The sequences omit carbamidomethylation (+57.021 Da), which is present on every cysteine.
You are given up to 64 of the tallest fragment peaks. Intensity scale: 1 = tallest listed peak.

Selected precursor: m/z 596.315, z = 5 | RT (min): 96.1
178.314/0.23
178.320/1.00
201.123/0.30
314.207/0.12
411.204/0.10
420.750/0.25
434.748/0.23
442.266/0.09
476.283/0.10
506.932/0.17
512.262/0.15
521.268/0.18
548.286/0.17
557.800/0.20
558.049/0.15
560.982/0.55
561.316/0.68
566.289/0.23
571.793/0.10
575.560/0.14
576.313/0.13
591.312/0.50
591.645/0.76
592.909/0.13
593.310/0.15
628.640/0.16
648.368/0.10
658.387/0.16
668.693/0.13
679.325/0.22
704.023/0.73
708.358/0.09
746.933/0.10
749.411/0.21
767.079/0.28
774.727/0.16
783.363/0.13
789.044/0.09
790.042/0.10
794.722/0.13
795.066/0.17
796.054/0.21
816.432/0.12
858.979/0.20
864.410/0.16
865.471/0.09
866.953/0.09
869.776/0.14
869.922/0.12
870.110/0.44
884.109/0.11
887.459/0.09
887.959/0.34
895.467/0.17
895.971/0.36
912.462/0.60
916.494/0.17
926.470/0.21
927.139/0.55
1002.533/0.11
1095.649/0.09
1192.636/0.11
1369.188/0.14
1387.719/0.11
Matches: {"ALKAEQNLPIFIHSHDTAGLAAMCQLK": 0.99}
Chemical formula: C131H213N37O38S2 | Bond coverage: 13 of 26 | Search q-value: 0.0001
Identified fragments:
411.204: y7^2
434.748: b8^2
442.266: internal LKAE
548.286: y4
592.909: precursor-17^5
628.640: z17^3
658.387: c6
668.693: c18^3
679.325: y5
704.023: y19^3
746.933: c13^2
767.079: b22^3
816.432: c23^3
858.979: c15^2
869.776: c24^3
912.462: c25^3
916.494: c16^2
926.470: z25^3
1002.533: c18^2
1095.649: c10

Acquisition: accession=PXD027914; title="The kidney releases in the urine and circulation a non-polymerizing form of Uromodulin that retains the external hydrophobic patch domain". Sample conditions: organism: Homo sapiens; method: Orbitrap Fusion Lumos, trypsin digest, EThcD. Proteins were subjected to digestion with trypsin. Fragmentation: EThcD.